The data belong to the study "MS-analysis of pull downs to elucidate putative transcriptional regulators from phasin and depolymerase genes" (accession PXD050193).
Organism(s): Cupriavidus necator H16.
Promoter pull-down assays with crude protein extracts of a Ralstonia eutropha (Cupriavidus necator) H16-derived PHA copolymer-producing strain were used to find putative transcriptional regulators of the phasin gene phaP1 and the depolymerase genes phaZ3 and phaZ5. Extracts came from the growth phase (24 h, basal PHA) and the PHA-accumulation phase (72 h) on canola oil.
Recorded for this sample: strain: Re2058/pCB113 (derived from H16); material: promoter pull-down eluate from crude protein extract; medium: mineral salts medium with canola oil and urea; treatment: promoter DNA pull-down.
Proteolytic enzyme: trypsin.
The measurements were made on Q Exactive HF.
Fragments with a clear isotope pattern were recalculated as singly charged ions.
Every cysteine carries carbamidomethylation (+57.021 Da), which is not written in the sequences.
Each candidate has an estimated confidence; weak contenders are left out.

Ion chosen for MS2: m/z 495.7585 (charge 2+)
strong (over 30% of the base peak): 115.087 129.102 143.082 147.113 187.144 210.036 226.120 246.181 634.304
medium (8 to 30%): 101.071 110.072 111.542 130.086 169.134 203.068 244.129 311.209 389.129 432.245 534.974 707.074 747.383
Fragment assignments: a2 at 115.087, y1-H2O at 129.102, y1-NH3 at 130.086, b2 at 143.082, y1 at 147.113, internal-SD at 203.068, b3-H2O at 226.120, b3 at 244.129, y2 at 246.181, internal-SDAD at 389.129, y4 at 432.245, y6 at 634.304, y7 at 747.383
ID: AATLSDADVK
Chance of being right: 99%
Alternatives: nothing close
Theoretical neutral mass: 989.5029 Da
Precursor error: -0.5 ppm
Share of listed intensity explained: 70%
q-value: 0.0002
Order taken from the database: S5-D6, A7-D8